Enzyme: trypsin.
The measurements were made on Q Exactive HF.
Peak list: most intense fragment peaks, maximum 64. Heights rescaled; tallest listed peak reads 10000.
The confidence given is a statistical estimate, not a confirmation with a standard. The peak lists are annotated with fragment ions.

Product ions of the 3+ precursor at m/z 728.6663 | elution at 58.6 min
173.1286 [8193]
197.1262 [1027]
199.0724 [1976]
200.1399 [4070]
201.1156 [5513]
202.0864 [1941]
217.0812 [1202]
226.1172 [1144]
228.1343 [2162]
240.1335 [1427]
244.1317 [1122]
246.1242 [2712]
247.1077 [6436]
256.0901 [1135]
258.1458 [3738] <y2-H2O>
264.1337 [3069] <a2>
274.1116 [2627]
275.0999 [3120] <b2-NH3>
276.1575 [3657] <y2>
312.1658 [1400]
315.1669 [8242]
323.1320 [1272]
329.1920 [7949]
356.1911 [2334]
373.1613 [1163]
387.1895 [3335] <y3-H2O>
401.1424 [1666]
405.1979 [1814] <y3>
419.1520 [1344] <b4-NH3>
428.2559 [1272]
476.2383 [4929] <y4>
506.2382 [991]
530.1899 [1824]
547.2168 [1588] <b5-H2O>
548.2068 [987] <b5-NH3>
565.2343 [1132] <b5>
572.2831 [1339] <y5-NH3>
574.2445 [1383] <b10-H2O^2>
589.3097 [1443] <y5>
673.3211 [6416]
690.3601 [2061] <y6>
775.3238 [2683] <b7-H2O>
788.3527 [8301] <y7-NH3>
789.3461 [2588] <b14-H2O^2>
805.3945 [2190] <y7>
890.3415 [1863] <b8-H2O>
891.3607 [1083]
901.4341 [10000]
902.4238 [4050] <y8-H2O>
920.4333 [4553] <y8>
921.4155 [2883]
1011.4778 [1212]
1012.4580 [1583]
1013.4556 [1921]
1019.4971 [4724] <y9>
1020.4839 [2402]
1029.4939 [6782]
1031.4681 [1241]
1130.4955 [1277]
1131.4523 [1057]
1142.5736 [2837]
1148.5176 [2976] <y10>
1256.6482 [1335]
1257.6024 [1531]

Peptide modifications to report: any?
No modifications to list.

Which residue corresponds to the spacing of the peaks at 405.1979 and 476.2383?
The spacing of 71.0404 matches alanine (A), whose residue mass is 71.0371.

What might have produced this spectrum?
QYGSELDDKEVDDTIAEEK [99%]

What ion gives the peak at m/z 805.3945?
The identity of the m/z 805.3945 peak is y7: the last 7 residues (DTIAEEK), charge 1+.